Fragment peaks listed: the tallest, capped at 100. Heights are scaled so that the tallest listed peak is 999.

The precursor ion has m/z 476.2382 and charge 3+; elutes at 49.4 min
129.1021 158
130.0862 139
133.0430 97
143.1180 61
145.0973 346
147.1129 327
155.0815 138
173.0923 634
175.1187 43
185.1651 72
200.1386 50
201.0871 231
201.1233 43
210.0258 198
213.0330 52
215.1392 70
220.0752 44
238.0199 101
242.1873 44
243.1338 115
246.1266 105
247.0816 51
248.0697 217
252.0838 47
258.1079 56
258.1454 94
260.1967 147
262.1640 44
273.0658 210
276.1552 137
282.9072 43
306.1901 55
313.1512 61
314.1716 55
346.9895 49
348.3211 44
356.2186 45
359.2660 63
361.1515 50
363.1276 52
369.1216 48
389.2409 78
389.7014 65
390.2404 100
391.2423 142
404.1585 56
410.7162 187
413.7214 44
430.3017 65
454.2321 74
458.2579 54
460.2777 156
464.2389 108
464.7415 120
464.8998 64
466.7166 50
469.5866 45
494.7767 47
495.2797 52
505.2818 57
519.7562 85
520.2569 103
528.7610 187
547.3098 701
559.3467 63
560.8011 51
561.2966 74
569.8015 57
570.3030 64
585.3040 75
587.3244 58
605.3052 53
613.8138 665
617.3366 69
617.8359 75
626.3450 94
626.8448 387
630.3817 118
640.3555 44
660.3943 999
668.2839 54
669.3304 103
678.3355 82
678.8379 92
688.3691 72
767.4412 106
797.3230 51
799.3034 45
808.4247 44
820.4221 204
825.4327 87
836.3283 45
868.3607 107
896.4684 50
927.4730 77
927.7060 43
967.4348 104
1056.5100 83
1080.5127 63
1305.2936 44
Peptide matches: {"AEGLEC[Carbamidomethyl]HAEAVLK": "confident"}
Monoisotopic mass: 1425.6922 Da
Precursor error: +0.4 ppm
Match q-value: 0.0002
Taxon: Dehalococcoides mccartyi
Neutral mass: 1425.693 Da
Stretches of unproven order: none
Ions assigned: 147.1129 -> y1, 260.1967 -> y2, 359.2660 -> y3, 430.3017 -> y4, 559.3467 -> y5, 630.3817 -> y6, 767.4412 -> y7, 927.4730 -> y8, 464.2389 -> y8(2+), 1056.5100 -> y9, 528.7610 -> y9(2+), 585.3040 -> y10(2+), 613.8138 -> y11(2+), 678.3355 -> y12(2+), 201.0871 -> b2, 258.1079 -> b3, 797.3230 -> b7, 868.3607 -> b8, 129.1021 -> y1-H2O, 130.0862 -> y1-NH3, 242.1873 -> y2-H2O, 519.7562 -> y9-H2O(2+), 605.3052 -> y11-NH3(2+), 669.3304 -> y12-H2O(2+), 173.0923 -> a2, 133.0430 -> immonium C(cam), 464.7415 -> y8(2+) iso1, 520.2569 -> y9-H2O(2+) iso1, 678.8379 -> y12(2+) iso1

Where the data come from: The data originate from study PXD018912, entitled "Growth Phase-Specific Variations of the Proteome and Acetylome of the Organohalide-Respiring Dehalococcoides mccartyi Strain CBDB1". Source organism: Dehalococcoides mccartyi CBDB1. Recorded for this sample: strain: CBDB1; material: cells; medium: carbonate-buffered synthetic medium with acetate, hydrogen and 1,2,3-trichlorobenzene. Enzymatic digestion was performed using trypsin.